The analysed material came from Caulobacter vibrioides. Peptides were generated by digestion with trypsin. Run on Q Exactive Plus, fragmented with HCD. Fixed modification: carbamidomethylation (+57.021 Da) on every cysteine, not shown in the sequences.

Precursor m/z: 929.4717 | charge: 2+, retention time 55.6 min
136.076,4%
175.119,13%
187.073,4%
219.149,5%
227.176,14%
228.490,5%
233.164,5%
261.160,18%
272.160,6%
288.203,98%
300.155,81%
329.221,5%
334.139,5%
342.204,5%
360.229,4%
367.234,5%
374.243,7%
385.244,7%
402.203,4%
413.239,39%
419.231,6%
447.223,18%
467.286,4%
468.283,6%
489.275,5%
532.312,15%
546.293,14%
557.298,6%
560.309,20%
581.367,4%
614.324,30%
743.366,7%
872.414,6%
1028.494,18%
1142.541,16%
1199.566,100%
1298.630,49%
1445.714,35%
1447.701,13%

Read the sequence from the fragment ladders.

The precursor's neutral mass is 1856.929 Da, given m/z 929.4717 and charge 2+.

Take water plus a proton (19.018) as the start and read the y series from the C-terminus:
y1 175.119: +156.101 = R
y2 288.203: +113.084 = L/I
y 557.298: +269.095 = an unassigned stretch
y 614.324: +57.026 = G
y 743.366: +129.042 = E
y 872.414: +129.048 = E
y 1028.494: +156.080 = a gap consistent with G + V
y 1142.541: +114.047 = N
y 1199.566: +57.025 = G
y 1298.630: +99.064 = V
y 1445.714: +147.084 = F
The whole peptide (MH+) lies 412.22 above the last y ion, matching an unassigned stretch

b ladder, read from the N-terminal end, beginning with a proton (1.007):
b 187.073: +186.066 = a gap consistent with W, or A + D, or E + G
b 300.155: +113.082 = L/I
b 413.239: +113.084 = L/I
b 560.309: +147.070 = F

Result: <gap 186.066>LLFVGN<gap 156.080>EEG<gap 269.095>LR, incomplete where a mass is shown. Read L as L or I.

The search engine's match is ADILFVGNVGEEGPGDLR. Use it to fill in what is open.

186.066 = AD (calculated 186.064)
156.080 = VG (calculated 156.090)
269.095 = PGD (calculated 269.101)
Whole peptide: calculated 1856.927 Da, measured 1856.929.

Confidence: 99%
Peak labels: 175.119 = y1; 288.203 = y2; 557.298 = y5; 614.324 = y6; 743.366 = y7; 872.414 = y8; 1028.494 = y10; 1142.541 = y11; 1199.566 = y12; 1298.630 = y13; 1445.714 = y14; 187.073 = b2; 300.155 = b3; 413.239 = b4; 560.309 = b5; 272.160 = a3; 385.244 = a4; 532.312 = a5; 227.176 = internal IL; 233.164 = internal LF-CO; 261.160 = internal LF; 342.204 = internal DIL; 360.229 = internal LFV; 374.243 = internal ILF